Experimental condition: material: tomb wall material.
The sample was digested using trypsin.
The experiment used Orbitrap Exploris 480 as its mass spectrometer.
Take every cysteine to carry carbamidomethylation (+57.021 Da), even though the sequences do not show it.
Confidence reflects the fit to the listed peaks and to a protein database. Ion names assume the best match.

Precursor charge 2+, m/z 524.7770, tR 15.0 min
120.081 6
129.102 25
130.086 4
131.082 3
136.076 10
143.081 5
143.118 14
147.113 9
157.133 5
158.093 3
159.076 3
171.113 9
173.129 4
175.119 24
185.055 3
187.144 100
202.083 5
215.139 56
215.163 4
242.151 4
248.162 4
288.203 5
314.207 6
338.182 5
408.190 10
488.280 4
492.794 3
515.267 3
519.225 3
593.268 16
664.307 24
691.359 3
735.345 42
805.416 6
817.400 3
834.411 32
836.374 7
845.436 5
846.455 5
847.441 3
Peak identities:
| m/z | ion |
|---|---|
| 147.113 | y1 +K |
| 248.162 | y2 +T |
| 408.190 | y3 +C |
| 593.268 | y5 +GQ |
| 664.307 | y6 +A |
| 735.345 | y7 +A |
| 834.411 | y8 +V |
| 215.139 | b2 +TL |
| 314.207 | b3 +V |
| 129.102 | y1-H2O |
| 130.086 | y1-NH3 |
| 519.225 | y4-NH3 |
| 187.144 | a2 |
| 143.081 | int AA |
| 143.118 | int VA-CO |
| 171.113 | int VA |
| 242.151 | int VAA |
Candidates: {"TLVAAGQCTK": "near certain"}
Theoretical neutral mass: 1047.5383 Da
Error: +1.1 ppm
Share of listed intensity explained: 75%
Bonds covered: 7 of 9
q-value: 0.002
Measured neutral mass: 1047.539 Da
Order not shown by the fragments: T1-L2, G6-Q7